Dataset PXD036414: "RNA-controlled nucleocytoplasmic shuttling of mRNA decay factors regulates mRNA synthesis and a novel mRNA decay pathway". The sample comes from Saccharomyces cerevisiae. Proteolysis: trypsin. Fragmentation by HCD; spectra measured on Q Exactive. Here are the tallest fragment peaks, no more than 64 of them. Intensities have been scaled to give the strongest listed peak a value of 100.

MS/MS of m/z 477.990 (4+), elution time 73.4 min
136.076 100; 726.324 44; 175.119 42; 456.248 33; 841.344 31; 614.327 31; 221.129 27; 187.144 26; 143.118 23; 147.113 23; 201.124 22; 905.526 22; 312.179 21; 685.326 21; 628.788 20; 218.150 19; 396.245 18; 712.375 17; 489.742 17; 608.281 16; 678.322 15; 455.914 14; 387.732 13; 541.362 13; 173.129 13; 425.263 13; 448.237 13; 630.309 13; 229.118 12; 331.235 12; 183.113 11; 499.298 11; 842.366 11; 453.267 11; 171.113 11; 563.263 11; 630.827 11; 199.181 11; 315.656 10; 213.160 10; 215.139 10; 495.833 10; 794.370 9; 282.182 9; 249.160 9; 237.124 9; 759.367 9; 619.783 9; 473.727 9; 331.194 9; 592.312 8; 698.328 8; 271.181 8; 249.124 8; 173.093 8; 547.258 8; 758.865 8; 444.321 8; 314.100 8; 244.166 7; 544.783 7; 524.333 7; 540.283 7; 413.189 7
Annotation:
* 175.119 = y1
* 312.179 = y2
* 425.263 = y3
* 712.375 = y6
* 489.742 = y8++
* 547.258 = y9++
* 628.788 = y10++
* 685.326 = y11++
* 758.865 = y12++
* 540.283 = b4
* 678.322 = b11++
* 619.783 = y10-H2O++
* 473.727 = prec-NH3++++
* 136.076 = imm. Y
* 759.367 = y12++ isotope
Shortlist:
- KYTFIYDHEGTELHR: 0.90
Mods: none | Theoretical neutral mass: 1907.9166 Da | Matched intensity: 31% | Backbone bonds with an ion: 10 of 14 | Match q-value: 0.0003 | Protein match: U3 small nucleolar RNA-associated protein 7 (UTP7, P40055) | Organism: Saccharomyces cerevisiae